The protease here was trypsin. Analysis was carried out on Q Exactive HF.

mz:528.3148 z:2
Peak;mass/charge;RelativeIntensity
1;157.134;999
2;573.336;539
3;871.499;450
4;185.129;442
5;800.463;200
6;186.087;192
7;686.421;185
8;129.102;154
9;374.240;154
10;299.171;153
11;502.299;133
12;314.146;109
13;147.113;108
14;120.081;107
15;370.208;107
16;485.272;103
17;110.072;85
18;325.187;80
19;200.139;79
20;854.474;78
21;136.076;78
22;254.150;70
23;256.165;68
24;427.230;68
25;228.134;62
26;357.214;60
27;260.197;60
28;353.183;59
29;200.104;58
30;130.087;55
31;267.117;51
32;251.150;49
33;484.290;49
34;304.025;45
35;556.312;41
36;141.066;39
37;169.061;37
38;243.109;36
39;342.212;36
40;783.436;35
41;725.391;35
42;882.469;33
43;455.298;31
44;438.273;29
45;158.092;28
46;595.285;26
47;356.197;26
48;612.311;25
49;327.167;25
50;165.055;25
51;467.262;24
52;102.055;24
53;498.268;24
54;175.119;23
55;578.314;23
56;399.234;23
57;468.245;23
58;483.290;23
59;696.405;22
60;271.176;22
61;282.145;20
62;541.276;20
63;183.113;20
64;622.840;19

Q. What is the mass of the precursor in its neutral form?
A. 1054.615 Da, the result of (m/z minus 1.00728) times 2.

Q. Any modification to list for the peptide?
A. No, there is none to report.

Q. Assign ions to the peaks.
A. y1 +K (147.11); y2 +L (260.20); y3 +N (374.24); y4 +Q (502.30); y5 +A (573.34); y6 +I (686.42); y7 +N (800.46); y8 +A (871.50); b2 +AI (185.13); b3 +A (256.17); b4 +N (370.21); b5 +I (483.29); y1-H2O (129.10); y1-NH3 (130.09); y3-NH3 (357.21); y4-H2O (484.29); y4-NH3 (485.27); y5-NH3 (556.31); y7-NH3 (783.44); y8-NH3 (854.47); b4-NH3 (353.18); a2 (157.13); a4 (342.21); a5 (455.30); int. AN-CO (158.09); int. AN (186.09); int. AQ (200.10); int. NI-CO (200.14); int. NI (228.13); int. QN (243.11); int. IAN (299.17); int. AQN (314.15); int. NIAQ (427.23)

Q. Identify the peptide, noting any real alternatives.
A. AIANIAQNLK (prob. 99%)

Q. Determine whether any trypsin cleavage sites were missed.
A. No missed cleavages.

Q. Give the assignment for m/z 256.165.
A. Peak at m/z 256.165, assigned b3: the first 3 residues (AIA), charge 1+.

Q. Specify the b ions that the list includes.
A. b2, b3, b4 and b5.